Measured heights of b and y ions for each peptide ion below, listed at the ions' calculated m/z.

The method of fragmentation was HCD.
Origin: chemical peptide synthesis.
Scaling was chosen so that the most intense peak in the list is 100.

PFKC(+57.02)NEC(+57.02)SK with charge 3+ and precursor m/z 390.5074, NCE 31
• 147.113  23 y1
• 234.145  24 y2
• 245.128  13 b2
• 394.175  52 y3
• 463.197  53 y7^2+
• 523.218  25 y4
• 536.731  49 y8^2+
• 637.261  20 y5
• 797.292  100 y6

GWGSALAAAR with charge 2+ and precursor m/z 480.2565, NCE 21
• 175.119  1 y1
• 244.108  61 b2
• 246.156  3 y2
• 301.130  7 b3
• 317.193  8 y3
• 358.706  1 y8^2+
• 388.162  6 b4
• 388.230  20 y4
• 451.746  3 y9^2+
• 459.199  6 b5
• 501.314  22 y5
• 572.352  16 y6
• 643.320  2 b7
• 659.383  15 y7
• 714.357  1 b8
• 716.405  100 y8
• 785.394  1 b9

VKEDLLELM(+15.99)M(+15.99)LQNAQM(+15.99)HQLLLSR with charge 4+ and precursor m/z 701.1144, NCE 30
• 175.119  18 y1
• 228.171  20 b2
• 262.151  19 y2
• 357.213  12 b3
• 375.235  29 y3
• 470.771  16 b8^2+
• 472.240  14 b4
• 488.319  21 y4
• 507.282  17 y8^2+
• 544.289  18 b9^2+
• 571.311  20 y9^2+
• 572.296  24 y14^3+
• 585.324  36 b5
• 601.403  30 y5
• 606.830  50 y10^2+
• 621.308  38 y15^3+
• 659.002  31 y16^3+
• 663.851  100 y11^2+
• 698.408  48 b6
• 702.016  22 y17^3+
• 727.880  85 y12^2+
• 729.462  32 y6
• 777.406  26 y19^3+
• 784.422  78 y13^2+
• 827.451  75 b7
• 857.940  67 y14^2+
• 931.458  53 y15^2+
• 940.535  35 b8
• 1087.570  19 b9

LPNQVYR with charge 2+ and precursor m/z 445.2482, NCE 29
• 175.119  16 y1
• 211.144  8 b2
• 338.182  9 y2
• 388.706  100 y6^2+
• 565.309  11 y4
• 679.352  30 y5
• 776.405  21 y6

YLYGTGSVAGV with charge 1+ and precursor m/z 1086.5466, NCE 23
• 246.145  2 y3
• 277.155  3 b2
• 345.213  2 y4
• 432.245  3 y5
• 440.218  4 b3
• 489.267  13 y6
• 497.239  4 b4
• 590.314  19 y7
• 598.287  15 b5
• 647.336  61 y8
• 655.309  19 b6
• 742.341  29 b7
• 810.399  75 y9
• 841.409  77 b8
• 912.446  100 b9
• 923.483  4 y10
• 969.468  30 b10

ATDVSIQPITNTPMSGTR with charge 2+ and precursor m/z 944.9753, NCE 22
• 288.119  4 b3
• 387.187  6 b4
• 474.219  8 b5
• 587.304  8 b6
• 587.798  5 y11^2+
• 648.313  11 y6
• 651.827  8 y12^2+
• 715.362  16 b7
• 749.361  4 y7
• 863.404  3 y8
• 964.452  11 y9
• 1077.536  3 y10
• 1174.589  100 y11
• 1241.637  4 b12
• 1302.647  33 y12
• 1415.731  8 y13
• 1502.763  13 y14

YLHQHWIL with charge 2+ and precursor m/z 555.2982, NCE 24
• 132.102  3 y1
• 245.186  14 y2
• 277.155  6 b2
• 340.169  1 b5^2+
• 414.214  7 b3
• 417.224  26 y6^2+
• 431.265  2 y3
• 433.209  72 b6^2+
• 473.767  4 y7^2+
• 489.751  100 b7^2+
• 542.272  2 b4
• 568.324  3 y4
• 679.331  20 b5
• 696.383  4 y5
• 833.442  15 y6
• 865.410  28 b6
• 946.526  1 y7
• 978.494  5 b7

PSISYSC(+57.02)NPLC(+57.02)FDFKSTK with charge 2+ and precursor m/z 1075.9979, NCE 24
• 147.113  9 y1
• 185.092  16 b2
• 248.160  9 y2
• 298.176  18 b3
• 335.193  56 y3
• 385.208  24 b4
• 463.287  31 y4
• 548.271  18 b5
• 610.356  66 y5
• 635.304  9 b6
• 725.383  34 y6
• 795.334  12 b7
• 872.451  42 y7
• 883.897  14 y14^2+
• 909.377  44 b8
• 927.413  59 y15^2+
• 952.421  8 b16^2+
• 983.956  58 y16^2+
• 1002.945  12 b17^2+
• 1006.430  8 b9
• 1027.472  29 y17^2+
• 1032.482  65 y8
• 1119.514  20 b10
• 1242.619  100 y10
• 1279.545  14 b11
• 1356.662  33 y11
• 1516.692  25 y12
• 1541.640  28 b13
• 1603.724  56 y13
• 1688.708  11 b14
• 1766.788  21 y14
• 1816.803  16 b15
• 1853.820  17 y15

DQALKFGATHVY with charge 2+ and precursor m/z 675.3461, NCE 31
• 182.081  6 y1
• 244.093  81 b2
• 281.150  14 y2
• 315.130  100 b3
• 418.208  15 y3
• 428.214  14 b4
• 461.743  4 y8^2+
• 466.745  1 b9^2+
• 518.285  4 y9^2+
• 519.256  6 y4
• 535.275  74 b10^2+
• 553.803  6 y10^2+
• 556.309  2 b5
• 584.809  19 b11^2+
• 590.293  2 y5
• 617.833  4 y11^2+
• 647.315  11 y6
• 703.377  5 b6
• 760.399  2 b7
• 794.383  19 y7
• 831.436  4 b8
• 922.478  18 y8
• 932.484  23 b9
• 1035.562  8 y9
• 1069.542  7 b10
• 1106.599  8 y10